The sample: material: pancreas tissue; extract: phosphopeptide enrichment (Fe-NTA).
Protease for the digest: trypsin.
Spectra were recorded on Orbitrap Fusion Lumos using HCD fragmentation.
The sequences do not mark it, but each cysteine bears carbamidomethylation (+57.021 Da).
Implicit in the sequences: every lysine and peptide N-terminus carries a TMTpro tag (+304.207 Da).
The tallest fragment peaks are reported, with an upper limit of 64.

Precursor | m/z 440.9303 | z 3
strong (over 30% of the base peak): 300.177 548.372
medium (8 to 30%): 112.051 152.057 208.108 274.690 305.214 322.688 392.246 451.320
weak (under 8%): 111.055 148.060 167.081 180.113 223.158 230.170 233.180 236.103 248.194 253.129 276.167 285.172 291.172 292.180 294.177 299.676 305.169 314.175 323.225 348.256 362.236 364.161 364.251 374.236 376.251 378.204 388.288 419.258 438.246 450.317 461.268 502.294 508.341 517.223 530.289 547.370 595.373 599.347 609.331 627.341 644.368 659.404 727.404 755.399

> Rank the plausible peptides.
GPQGEPK
Conf.: 0.95

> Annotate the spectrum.
548.372 y2
451.320 y1
305.214 cleaved tag
274.690 y2++
659.404 y3-H2O
755.399 b5-H2O
627.341 b4-NH3
644.368 b4
362.236 b1

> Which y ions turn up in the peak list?
y1 and y2.

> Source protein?
G protein regulated inducer of neurite outgrowth 2 (Gprin2, A0A2I3BRN2), residues 210 to 216.

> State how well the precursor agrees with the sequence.
Calc. m/z 440.9304, error -0.3 ppm.